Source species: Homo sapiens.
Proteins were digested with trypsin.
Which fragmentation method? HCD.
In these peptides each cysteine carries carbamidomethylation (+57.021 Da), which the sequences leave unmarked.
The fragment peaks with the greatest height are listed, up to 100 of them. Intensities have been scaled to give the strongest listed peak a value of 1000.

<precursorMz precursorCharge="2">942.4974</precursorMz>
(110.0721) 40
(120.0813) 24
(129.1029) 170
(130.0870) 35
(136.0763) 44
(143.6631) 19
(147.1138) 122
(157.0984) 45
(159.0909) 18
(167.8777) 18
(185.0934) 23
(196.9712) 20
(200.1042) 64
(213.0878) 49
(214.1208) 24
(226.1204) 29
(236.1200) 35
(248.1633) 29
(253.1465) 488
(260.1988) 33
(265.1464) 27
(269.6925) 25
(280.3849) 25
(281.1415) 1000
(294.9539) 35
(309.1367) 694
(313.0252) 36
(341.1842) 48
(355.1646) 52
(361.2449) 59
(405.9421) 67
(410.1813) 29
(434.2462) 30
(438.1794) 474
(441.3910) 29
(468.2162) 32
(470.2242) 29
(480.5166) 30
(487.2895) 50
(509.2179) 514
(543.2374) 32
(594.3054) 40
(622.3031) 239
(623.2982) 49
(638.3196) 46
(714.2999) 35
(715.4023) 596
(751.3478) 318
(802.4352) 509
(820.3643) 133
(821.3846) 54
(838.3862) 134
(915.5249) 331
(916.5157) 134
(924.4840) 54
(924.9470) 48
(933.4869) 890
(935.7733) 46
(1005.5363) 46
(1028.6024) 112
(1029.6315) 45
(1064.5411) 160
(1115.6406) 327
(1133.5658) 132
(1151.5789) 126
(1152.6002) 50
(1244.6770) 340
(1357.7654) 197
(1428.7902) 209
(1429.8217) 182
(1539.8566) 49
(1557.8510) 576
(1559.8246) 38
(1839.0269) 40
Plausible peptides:
1. (+42.01)-FHEALESILSPQETLK	99%
Molecular formula: C85H134N20O28
Calculated mass: 1882.9676 Da
Error: +6.7 ppm
Matched intensity: 68%
From protein: Mitochondrial genome maintenance exonuclease 1 (MGME1, Q9BQP7)
Explained peaks:
Imm-H 110.0721
Imm-F 120.0813
y1-18 129.1029
y1-17 130.0870
y1 147.1138
internal SP-28 157.0984
internal SP 185.0934
internal PQ 226.1204
y2 260.1988
b2-18 309.1367
internal PQE 355.1646
y3 361.2449
b3-18 438.1794
b4-18 509.2179
b5-18 622.3031
y6 715.4023
b6-18 751.3478
y7 802.4352
b7-18 838.3862
y8 915.5249
precursor-18(2+) 933.4869
y9 1028.6024
b9-18 1064.5411
y10 1115.6406
b10-18 1151.5789
y11 1244.6770
y12 1357.7654
y13 1428.7902
y14-18 1539.8566
y14 1557.8510